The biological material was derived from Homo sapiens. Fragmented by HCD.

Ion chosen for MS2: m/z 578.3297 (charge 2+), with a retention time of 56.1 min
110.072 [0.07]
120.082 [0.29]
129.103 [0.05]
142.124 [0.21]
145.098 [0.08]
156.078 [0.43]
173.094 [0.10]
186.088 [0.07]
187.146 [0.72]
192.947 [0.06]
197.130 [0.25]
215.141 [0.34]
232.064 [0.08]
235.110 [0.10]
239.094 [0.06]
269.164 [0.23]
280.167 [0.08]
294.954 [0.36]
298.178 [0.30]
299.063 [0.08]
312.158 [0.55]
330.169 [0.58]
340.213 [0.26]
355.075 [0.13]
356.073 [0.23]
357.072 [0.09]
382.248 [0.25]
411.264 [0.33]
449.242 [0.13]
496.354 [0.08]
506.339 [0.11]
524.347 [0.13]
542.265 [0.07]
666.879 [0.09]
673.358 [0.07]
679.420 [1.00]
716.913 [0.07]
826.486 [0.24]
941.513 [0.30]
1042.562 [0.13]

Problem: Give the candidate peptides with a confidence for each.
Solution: LTDFPTVLLH, 99%

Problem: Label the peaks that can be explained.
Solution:
110.072 H immonium
120.082 F immonium
156.078 y1
187.146 a2
197.130 b2-H2O
215.141 b2
269.164 y2
280.167 internal PTV-H2O
298.178 internal PTV
312.158 b3-H2O
330.169 b3
340.213 y6++
382.248 y3
411.264 internal PTVL
524.347 internal PTVLL
679.420 y6
826.486 y7
941.513 y8
1042.562 y9

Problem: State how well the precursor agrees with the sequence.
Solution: The mass error is +9.8 ppm, as the calculated m/z is 578.3241.